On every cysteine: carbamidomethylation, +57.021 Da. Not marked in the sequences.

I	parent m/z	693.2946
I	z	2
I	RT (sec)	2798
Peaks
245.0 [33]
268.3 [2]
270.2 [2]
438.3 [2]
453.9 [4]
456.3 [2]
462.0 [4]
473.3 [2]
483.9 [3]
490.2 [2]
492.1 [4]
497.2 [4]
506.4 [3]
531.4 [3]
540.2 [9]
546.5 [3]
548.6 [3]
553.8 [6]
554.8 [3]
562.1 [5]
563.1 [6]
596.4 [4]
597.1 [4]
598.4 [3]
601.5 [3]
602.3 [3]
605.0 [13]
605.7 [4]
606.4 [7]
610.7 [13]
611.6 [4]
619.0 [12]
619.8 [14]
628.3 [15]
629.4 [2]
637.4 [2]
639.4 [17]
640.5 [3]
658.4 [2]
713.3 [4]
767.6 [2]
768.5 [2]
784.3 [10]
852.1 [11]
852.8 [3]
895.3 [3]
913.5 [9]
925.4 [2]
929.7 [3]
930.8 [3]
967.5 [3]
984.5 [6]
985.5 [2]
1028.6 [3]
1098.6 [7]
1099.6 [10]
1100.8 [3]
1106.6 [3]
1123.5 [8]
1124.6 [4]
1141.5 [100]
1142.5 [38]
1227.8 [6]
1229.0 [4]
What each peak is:
- 245.0: y2
- 598.4: y5
- 713.3: y6
- 784.3: y7
- 913.5: y8
- 1098.6: y10
- 473.3: b5
- 602.3: b6
- 925.4: b9
- 1141.5: b11
- 619.8: b12++
- 895.3: y8-H2O
- 270.2: b3-H2O
- 456.3: b5-NH3
- 1123.5: b11-H2O
- 1142.5: b11 M+1
Match: SSLNAEADHSEPE [99%]
Cleavages seen: 8 of 12
Protein match: Phosphatidylethanolamine N-methyltransferase (cho2, O74787)
Order not fixed by the main ion series: S1-L3, N4-A5, S10-E11

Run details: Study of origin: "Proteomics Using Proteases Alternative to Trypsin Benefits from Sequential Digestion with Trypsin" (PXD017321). Organism of origin: Schizosaccharomyces pombe OY26. Recorded for this sample: strain: oy26; material: whole cell lysate; extract: in-gel digest with GluC. The protein sample was treated with Glu-C for digestion. Acquisition: CID on LTQ Orbitrap Elite. Fragments were measured at unit resolution, so match them within 0.5 m/z.